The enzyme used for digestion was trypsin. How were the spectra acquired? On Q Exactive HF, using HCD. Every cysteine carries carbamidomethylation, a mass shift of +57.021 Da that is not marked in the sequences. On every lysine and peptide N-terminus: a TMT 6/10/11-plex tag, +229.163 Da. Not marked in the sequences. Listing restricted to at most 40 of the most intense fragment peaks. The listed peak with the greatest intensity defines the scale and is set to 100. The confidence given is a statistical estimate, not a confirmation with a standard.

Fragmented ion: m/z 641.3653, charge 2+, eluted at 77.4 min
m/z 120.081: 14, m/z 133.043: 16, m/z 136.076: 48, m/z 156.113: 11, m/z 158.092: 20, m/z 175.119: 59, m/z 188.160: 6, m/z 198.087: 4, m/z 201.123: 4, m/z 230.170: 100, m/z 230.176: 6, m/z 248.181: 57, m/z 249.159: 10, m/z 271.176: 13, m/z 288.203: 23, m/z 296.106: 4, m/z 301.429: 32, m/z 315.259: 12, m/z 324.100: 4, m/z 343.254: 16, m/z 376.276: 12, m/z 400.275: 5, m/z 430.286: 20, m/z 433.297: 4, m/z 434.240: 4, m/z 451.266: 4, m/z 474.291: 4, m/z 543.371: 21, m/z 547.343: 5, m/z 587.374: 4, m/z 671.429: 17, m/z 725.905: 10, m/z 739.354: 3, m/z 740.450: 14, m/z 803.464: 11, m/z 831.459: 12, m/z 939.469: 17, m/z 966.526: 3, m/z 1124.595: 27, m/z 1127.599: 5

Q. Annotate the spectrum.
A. 133.043: Imm-C(cam), 136.076: Imm-Y, 158.092: y1-NH3+, 175.119: y1+, 201.123: internal SI, 230.170: intact tag, 271.176: y2-NH3+, 288.203: y2+, 296.106: internal CY-CO, 315.259: a1+, 324.100: internal CY, 343.254: b1+, 430.286: b2+, 434.240: y3-NH3+, 451.266: y3+, 543.371: b3+, 671.429: b4+, 739.354: y5+, 803.464: a5+, 831.459: b5+, 939.469: y7+

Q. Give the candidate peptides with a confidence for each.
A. LSIQCYLR, probability 99%

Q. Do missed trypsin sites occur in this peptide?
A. None present.

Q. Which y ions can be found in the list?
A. y1, y2, y3, y5 and y7.

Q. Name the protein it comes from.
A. Hydroxymethylglutaryl-CoA synthase, mitochondrial (Hmgcs2, P54869), residues 257 to 264.